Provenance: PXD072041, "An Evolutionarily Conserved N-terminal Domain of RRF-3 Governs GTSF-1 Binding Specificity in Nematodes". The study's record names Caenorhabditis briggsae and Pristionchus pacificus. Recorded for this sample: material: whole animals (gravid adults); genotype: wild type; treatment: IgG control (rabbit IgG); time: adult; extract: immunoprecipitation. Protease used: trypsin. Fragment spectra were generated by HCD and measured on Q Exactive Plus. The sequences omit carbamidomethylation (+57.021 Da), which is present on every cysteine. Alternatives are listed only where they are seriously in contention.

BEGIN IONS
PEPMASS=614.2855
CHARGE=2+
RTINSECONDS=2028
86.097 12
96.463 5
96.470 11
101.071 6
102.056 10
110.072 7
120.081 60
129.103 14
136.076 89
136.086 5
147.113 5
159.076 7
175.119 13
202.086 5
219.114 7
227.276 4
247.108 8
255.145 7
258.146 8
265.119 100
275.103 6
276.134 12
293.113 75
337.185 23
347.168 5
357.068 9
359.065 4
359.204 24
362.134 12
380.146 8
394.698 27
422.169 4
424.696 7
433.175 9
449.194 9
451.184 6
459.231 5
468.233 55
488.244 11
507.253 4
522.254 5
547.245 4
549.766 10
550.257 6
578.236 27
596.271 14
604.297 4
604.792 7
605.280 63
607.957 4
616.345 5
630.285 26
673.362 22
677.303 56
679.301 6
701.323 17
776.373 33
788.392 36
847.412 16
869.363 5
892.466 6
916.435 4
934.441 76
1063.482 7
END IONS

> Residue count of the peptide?
Number of residues: 10.

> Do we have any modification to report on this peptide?
Yes (deamidation on N4).

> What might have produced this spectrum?
EYFN[Deamidated]GKEPSR - very high, 99%

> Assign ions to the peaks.
102.056 a1, 120.081 Imm-F, 136.076 Imm-Y, 175.119 y1, 258.146 internal KE, 265.119 a2, 275.103 b2-H2O, 293.113 b2, 337.185 y6^2+, 359.204 y3, 394.698 y7^2+, 422.169 b3-H2O, 459.231 y8-H2O^2+, 468.233 y8^2+, 488.244 y4, 549.766 y9^2+, 605.280 p-H2O^2+, 616.345 y5, 673.362 y6, 788.392 y7, 869.363 b7

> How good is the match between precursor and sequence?
Computed m/z 614.2857, giving -0.3 ppm error.

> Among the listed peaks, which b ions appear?
b2 and b7.